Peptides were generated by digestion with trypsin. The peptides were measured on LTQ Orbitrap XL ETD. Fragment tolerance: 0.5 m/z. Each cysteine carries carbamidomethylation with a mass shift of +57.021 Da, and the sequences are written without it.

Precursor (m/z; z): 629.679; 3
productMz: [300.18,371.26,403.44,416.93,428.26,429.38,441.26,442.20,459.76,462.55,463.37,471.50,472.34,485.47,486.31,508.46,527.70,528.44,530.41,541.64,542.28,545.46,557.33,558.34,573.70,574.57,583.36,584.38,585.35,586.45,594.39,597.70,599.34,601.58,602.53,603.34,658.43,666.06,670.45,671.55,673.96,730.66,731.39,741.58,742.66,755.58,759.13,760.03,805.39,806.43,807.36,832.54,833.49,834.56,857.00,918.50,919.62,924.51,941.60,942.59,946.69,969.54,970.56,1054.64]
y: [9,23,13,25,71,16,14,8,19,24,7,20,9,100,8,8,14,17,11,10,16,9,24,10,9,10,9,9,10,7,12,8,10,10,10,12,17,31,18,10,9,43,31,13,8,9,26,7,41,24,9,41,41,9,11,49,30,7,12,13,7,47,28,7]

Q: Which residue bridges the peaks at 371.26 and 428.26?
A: Gap 57.00: glycine (G), residue mass 57.02.

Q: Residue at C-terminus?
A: R, arginine.

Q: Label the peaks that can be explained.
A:
m/z 300.18: b3-H2O
m/z 371.26: y3
m/z 428.26: y4
m/z 429.38: y4 13C
m/z 459.76: b8²⁺
m/z 485.47: y9²⁺
m/z 508.46: b9²⁺
m/z 530.41: b5
m/z 542.28: y10²⁺
m/z 557.33: y5
m/z 558.34: y5 13C
m/z 658.43: b6
m/z 666.06: b12²⁺
m/z 670.45: y6
m/z 671.55: y6 13C
m/z 730.66: b13²⁺
m/z 741.58: y7
m/z 759.13: b14²⁺
m/z 805.39: b7
m/z 806.43: b7 13C
m/z 857.00: b16²⁺
m/z 918.50: b8
m/z 919.62: b8 13C
m/z 969.54: y9
m/z 970.56: y9 13C

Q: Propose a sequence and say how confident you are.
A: VM[Oxidation]AIVQFLPMALEGPVR (prob. 99%)

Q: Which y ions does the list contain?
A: y3, y4, y5, y6, y7, y9 and y10.

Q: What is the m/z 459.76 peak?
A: Assignment for m/z 459.76: b8²⁺, i.e. the first 8 residues (VMAIVQFL), charge 2+.

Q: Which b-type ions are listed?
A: b5, b6, b7, b8, b9, b12, b13, b14 and b16.

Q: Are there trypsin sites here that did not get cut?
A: Missed sites: 0.